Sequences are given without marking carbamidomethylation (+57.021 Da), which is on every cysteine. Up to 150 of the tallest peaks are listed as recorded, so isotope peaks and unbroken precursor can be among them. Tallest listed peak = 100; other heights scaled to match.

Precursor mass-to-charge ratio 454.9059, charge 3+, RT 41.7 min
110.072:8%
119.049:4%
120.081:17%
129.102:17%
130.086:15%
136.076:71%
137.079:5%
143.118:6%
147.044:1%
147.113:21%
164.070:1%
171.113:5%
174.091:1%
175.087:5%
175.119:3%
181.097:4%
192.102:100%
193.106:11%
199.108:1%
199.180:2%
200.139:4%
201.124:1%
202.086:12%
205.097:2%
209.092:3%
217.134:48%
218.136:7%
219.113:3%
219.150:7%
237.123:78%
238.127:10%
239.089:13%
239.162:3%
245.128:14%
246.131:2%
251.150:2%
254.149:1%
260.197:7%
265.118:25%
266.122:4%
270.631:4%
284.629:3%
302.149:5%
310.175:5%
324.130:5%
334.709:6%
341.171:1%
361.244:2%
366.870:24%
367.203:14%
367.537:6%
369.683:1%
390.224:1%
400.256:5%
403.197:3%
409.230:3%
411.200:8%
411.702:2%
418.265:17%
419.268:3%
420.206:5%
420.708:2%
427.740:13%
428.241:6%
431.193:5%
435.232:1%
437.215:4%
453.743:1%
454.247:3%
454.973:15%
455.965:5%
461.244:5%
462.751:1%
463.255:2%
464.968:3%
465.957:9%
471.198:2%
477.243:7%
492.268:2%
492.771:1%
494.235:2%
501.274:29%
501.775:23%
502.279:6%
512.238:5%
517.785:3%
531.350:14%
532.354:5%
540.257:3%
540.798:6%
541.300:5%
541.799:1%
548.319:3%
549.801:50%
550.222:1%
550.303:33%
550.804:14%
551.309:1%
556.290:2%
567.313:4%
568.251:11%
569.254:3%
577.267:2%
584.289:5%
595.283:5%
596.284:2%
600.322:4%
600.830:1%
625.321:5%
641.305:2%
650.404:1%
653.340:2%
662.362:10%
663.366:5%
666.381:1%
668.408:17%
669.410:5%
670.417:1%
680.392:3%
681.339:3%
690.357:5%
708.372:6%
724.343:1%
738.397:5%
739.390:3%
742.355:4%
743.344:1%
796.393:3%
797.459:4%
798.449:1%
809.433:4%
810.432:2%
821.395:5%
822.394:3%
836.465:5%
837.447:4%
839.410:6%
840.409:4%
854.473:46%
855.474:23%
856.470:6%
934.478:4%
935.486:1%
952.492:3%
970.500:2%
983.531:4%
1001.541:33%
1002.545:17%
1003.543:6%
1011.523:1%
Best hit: YTPFGEHLGTLK - 0.99
PTMs: none | Monoisotopic mass: 1361.6980 Da | Precursor error: -1.5 ppm | Intensity explained: 69% | Measured neutral mass: 1361.696 Da
Peaks accounted for: Imm-H = 110.07, Imm-F = 120.08, y(1)-H2O = 129.10, y(1)-NH3 = 130.09, Imm-Y = 136.08, Imm-Y isotope = 137.08, int(LG-CO) = 143.12, y(1) = 147.11, int(LG) = 171.11, int(TP-H2O) = 181.10, int(TP) = 199.11, y(4)-NH3^2+ = 201.12, int(FG) = 205.10, int(PF-CO) = 217.13, int(PF-CO) isotope = 218.14, a(2) = 237.12, a(2) isotope = 238.13, int(PF) = 245.13, int(PF) isotope = 246.13, int(HL) = 251.15, y(2) = 260.20, b(2) = 265.12, b(2) isotope = 266.12, int(PFG) = 302.15, int(GEH) = 324.13, y(6)^2+ = 334.71, y(3) = 361.24, y(10)^3+ = 366.87, y(10)^3+ isotope = 367.20, y(10)^3+ 2nd isotope = 367.54, y(7)-H2O^2+ = 390.22, y(4)-H2O = 400.26, int(TPFG) = 403.20, y(4) = 418.27, y(4) isotope = 419.27, y(8)^2+ = 427.74, y(8)^2+ isotope = 428.24, int(PFGE) = 431.19, int(GEHL) = 437.22, int(FGEH) = 471.20, y(9)-H2O^2+ = 492.27, y(9)-H2O^2+ isotope = 492.77, y(9)^2+ = 501.27, y(9)^2+ isotope = 501.78, y(9)^2+ 2nd isotope = 502.28, y(5) = 531.35, y(5) isotope = 532.35, y(10)-H2O^2+ = 540.80, y(10)-H2O^2+ isotope = 541.30, y(10)-H2O^2+ 2nd isotope = 541.80, y(10)^2+ = 549.80, y(10)^2+ isotope = 550.30, y(10)^2+ 2nd isotope = 550.80, y(10)^2+ 3rd isotope = 551.31, int(PFGEH) = 568.25, int(PFGEH) isotope = 569.25, y(11)^2+ = 600.32, y(6)-H2O = 650.40, y(6) = 668.41, y(6) isotope = 669.41, y(6) 2nd isotope = 670.42, int(PFGEHL) = 681.34, y(7) = 797.46, y(8)-H2O = 836.47, y(8)-NH3 = 837.45, y(8) = 854.47, y(8) isotope = 855.47, y(8) 2nd isotope = 856.47, y(9)-H2O = 983.53, y(9) = 1001.54, y(9) isotope = 1002.55, y(9) 2nd isotope = 1003.54

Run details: Source organism: Homo sapiens. The experiment used HCD for fragmentation.